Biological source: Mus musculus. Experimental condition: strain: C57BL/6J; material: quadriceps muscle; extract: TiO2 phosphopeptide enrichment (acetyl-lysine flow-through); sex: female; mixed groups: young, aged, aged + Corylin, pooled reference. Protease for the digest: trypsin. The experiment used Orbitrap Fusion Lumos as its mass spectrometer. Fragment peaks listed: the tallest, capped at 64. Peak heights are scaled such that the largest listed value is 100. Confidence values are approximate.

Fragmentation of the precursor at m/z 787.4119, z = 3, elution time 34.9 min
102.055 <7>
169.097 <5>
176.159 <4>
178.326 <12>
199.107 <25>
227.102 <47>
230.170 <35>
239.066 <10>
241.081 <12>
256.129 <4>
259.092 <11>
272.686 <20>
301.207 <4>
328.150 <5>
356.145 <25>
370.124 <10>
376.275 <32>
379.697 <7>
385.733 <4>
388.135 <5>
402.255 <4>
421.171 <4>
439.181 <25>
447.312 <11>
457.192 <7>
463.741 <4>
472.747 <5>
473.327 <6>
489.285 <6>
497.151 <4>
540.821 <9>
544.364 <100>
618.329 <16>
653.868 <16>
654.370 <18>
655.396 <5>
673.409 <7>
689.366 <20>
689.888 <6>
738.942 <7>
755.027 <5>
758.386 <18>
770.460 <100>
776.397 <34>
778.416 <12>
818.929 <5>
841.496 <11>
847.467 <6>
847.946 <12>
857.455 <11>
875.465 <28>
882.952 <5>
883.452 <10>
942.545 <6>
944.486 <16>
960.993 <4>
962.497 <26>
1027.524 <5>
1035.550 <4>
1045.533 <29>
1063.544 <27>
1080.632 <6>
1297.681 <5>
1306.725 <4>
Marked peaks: y1 +K[+229.1629] at 376.275 | y2 +A at 447.312 | y3 +P at 544.364 | y3²⁺ at 272.686 | y4 +E at 673.409 | y5 +P at 770.460 | y5²⁺ at 385.733 | y6 +A at 841.496 | y7 +T at 942.545 | y10 +PEE at 1297.681 | b1 +[+229.1629]-A at 301.207 | b2 +T at 402.255 | b3 +S at 489.285 | b4 +E at 618.329 | b5 +A at 689.366 | b6 +S at 776.397 | b7 +V at 875.465 | b8 +S at 962.497 | b9 +T at 1063.544 | y4-H2O at 655.396 | b6-H2O at 758.386 | b7-H2O at 857.455 | b8-H2O at 944.486 | b9-H2O at 1045.533 | a7 at 847.467 | a9 at 1035.550 | int(AP) at 169.097 | int(TP) at 199.107 | int(PE) at 227.102 | int(EE-H2O) at 241.081 | int(EE) at 259.092 | int(TPE) at 328.150 | int(PEE) at 356.145 | int(TPEE) at 457.192 | immonium E at 102.055 | cleaved tag at 230.170
Suggested sequence: [+229.1629]-ATSEASVSTPEETAPEPAK[+229.1629]
How sure: very strong
Mods: a TMT 6/10/11-plex tag on the N-terminus and a TMT 6/10/11-plex tag on K19; Theoretical neutral mass: 2359.2160 Da; Precursor mass error: -0.9 ppm; Intensity explained: 77%; Bonds covered: 16 of 18; Protein match: Myosin-binding protein H (Mybph, P70402); Location: 5-23; Measured neutral mass: 2359.214 Da